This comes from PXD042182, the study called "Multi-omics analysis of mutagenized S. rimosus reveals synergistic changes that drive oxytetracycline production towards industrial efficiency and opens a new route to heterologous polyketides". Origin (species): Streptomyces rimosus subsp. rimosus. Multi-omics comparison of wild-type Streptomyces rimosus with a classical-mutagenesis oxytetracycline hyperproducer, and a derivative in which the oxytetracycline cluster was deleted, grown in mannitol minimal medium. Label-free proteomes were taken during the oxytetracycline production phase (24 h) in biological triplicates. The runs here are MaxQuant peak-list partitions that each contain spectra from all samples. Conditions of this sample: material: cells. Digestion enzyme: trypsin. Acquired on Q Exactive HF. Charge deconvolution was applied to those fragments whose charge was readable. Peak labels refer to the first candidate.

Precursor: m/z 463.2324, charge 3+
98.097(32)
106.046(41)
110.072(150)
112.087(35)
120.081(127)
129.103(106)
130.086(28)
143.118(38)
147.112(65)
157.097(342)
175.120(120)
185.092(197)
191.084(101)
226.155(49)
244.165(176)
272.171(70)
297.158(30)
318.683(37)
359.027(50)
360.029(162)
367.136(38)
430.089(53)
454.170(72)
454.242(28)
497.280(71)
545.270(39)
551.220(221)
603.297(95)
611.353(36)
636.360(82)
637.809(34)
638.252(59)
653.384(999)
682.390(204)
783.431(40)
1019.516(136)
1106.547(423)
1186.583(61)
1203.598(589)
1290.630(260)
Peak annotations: y1 +R (175.120); y2 +P (272.171); y5 +PQR (653.384); y9 (1019.516); y10 +S (1106.547); y11 +P (1203.598); y12 +S (1290.630); b2 +PS (185.092); y5-NH3 (636.360); y5-NH3++ (318.683); y11-NH3 (1186.583); a2 (157.097); internal GGHD (367.136); internal PSGGHD (551.220); imm H (110.072); imm R-NH3 (112.087)
Interpretation: PSPSGGHDPQRPR
Est. probability: 99%
Monoisotopic mass: 1386.6753 Da
Precursor error: +0.1 ppm
Backbone bonds with an ion: 7 of 12
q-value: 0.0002
Protein match: Release factor glutamine methyltransferase (prmC2, A0ABY3YY74)
Protein's organism: Streptomyces rimosus
Observed mass: 1386.675 Da